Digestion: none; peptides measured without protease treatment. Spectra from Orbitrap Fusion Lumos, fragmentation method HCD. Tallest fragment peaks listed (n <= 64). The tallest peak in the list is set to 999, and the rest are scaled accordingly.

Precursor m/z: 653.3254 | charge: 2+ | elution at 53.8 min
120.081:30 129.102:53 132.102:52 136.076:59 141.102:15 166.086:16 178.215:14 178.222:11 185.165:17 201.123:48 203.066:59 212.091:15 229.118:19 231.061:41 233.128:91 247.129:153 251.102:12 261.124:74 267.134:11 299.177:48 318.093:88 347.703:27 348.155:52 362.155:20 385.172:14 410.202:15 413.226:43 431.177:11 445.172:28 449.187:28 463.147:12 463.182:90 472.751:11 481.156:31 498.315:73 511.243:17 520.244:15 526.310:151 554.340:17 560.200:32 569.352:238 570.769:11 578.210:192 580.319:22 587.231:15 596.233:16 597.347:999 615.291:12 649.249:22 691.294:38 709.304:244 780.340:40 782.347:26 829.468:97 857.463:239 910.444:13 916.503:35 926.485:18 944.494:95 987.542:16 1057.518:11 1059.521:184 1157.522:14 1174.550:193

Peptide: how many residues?
The peptide is 11 residues long.

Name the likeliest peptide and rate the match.
1. RQQLAPYSDDL - 99%

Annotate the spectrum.
y(1) (132.102); Imm-Y (136.076); SD internal (203.066); y(2)-H2O (229.118); DD internal (231.061); PY-CO internal (233.128); y(2) (247.129); YS internal (251.102); PY internal (261.124); b(5)++ (299.177); SDD internal (318.093); b(6)++ (347.703); PYS internal (348.155); y(3) (362.155); b(3) (413.226); y(4)-H2O (431.177); y(4) (449.187); PYSD internal (463.182); b(8)++ (472.751); YSDD internal (481.156); a(4) (498.315); b(4) (526.310); a(5) (569.352); PYSDD internal (578.210); b(5)-NH3 (580.319); b(5) (597.347); y(6)-H2O (691.294); y(6) (709.304); y(7) (780.340); a(7) (829.468); b(7) (857.463); a(8) (916.503); b(8)-H2O (926.485); b(8) (944.494); b(9) (1059.521); b(10)-NH3 (1157.522); b(10) (1174.550)

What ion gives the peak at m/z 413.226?
m/z: 413.226 | Ion: b(3) | Description: the first 3 residues (RQQ), charge 1+

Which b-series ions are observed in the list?
b3, b4, b5, b6, b7, b8, b9 and b10.

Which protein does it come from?
Apolipoprotein A-I (APOA1, P15497, Bos taurus), residues 183 to 193.

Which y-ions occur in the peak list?
y1, y2, y3, y4, y6 and y7.